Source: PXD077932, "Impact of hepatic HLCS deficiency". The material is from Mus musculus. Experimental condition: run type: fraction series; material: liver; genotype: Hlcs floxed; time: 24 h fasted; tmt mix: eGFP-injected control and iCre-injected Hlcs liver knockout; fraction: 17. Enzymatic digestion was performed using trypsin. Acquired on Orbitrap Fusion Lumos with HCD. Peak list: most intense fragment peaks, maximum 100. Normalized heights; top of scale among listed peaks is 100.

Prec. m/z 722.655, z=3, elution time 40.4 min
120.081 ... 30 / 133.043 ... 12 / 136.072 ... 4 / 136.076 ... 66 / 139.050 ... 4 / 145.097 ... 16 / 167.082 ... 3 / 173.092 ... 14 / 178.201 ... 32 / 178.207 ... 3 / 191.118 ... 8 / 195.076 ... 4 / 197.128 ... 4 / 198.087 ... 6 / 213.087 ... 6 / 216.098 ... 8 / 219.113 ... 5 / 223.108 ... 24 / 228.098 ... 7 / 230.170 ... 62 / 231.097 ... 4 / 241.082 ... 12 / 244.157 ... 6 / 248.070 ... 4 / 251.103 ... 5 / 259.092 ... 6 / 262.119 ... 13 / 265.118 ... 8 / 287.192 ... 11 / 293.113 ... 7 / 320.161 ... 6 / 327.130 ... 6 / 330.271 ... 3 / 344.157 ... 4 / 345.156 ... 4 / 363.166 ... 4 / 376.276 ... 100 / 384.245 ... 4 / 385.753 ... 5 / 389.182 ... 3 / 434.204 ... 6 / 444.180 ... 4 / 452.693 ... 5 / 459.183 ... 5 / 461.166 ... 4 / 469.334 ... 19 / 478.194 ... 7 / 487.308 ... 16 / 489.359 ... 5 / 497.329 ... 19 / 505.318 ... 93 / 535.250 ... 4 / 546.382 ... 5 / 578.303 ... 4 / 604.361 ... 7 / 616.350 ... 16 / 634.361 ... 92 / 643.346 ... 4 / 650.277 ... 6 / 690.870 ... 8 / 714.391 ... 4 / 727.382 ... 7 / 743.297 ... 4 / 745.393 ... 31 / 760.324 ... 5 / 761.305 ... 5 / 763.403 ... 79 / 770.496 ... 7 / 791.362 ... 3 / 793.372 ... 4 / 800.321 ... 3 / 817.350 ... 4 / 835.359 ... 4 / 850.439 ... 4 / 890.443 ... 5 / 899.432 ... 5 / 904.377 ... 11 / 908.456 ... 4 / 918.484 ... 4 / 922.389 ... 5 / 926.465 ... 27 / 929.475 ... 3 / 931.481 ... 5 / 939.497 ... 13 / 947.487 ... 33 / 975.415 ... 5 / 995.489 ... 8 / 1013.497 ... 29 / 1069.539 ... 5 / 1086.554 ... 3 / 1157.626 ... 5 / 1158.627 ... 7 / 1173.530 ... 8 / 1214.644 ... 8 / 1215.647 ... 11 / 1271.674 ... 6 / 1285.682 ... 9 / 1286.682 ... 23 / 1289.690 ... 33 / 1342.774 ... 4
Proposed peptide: TAFNTDQGSAC(+57.02)SYEEEK(+229.16) - high
Molecular formula: C87[13C]4H137N22[15N]O36S | Theoretical neutral mass: 2164.9422 Da | Explained intensity: 69% | Bonds covered: 14 of 16 | Neutral mass: 2164.943 Da | Order not fixed by the main ion series: T1-A2, Q7-G8
Ions assigned:
y1 376.28
y2 505.32
y3 634.36
y4 763.40
y5 926.47
y6 1013.50
y7 1173.53
b2 173.09
b3 320.16
b4 434.20
b5 535.25
b6 650.28
b8 835.36
b9 922.39
y2-H2O 487.31
y2-H2O^2+ 244.16
y3-H2O 616.35
y4-H2O 745.39
y5-H2O 908.46
y6-H2O 995.49
b7-H2O 760.32
b7-NH3 761.31
b8-H2O 817.35
b9-H2O 904.38
b10-H2O 975.42
a2 145.10
int. AF-CO 191.12
int. NT-H2O 198.09
int. NT 216.10
int. AF 219.11
int. SY-CO 223.11
int. EE-CO 231.10
int. EE-H2O 241.08
int. C(+57.02)S 248.07
int. SY 251.10
int. EE 259.09
int. FN 262.12
int. YE-CO 265.12
int. YE 293.11
int. QGSA 344.16
int. FNT-H2O 345.16
int. FNT 363.17
int. NTDQ 459.18
int. FNTD 478.19
imm. F 120.08
imm. C(cam) 133.04
imm. Y 136.08
whole tag 230.17